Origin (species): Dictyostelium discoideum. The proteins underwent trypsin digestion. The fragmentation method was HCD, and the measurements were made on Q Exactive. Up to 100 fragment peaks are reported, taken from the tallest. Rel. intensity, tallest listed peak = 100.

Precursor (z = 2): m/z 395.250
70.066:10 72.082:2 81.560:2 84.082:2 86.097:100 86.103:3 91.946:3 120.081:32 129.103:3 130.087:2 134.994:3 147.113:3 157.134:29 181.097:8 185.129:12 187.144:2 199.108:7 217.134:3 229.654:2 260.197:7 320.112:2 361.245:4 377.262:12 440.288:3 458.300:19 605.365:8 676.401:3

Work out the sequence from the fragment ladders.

The precursor ion at m/z 395.250 carries charge 2+, so its neutral mass is 788.485 Da.

y-ion ladder, read starting at the C-terminus, from H2O plus a proton (19.018):
y1 147.113: +128.095 = K
y2 260.197: +113.084 = L/I
y3 361.245: +101.048 = T
y4 458.300: +97.055 = P
y5 605.365: +147.065 = F
y6 676.401: +71.036 = A
Remaining mass between the last y ion and MH+: 113.09 = L/I

Peptide matched to the spectrum: LAFPTIK, computed mass 788.480 Da. Telling L from I takes more than these masses.

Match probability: 99%
Annotated peaks: 70.07 P immonium | 84.08 K-NH3 immonium | 86.10 L/I immonium | 120.08 F immonium | 129.10 y1-H2O | 130.09 y1-NH3 | 147.11 y1 | 157.13 a2 | 181.10 int. PT-H2O | 185.13 b2 | 199.11 int. PT | 229.65 y4++ | 260.20 y2 | 361.25 y3 | 440.29 y4-H2O | 458.30 y4 | 605.37 y5 | 676.40 y6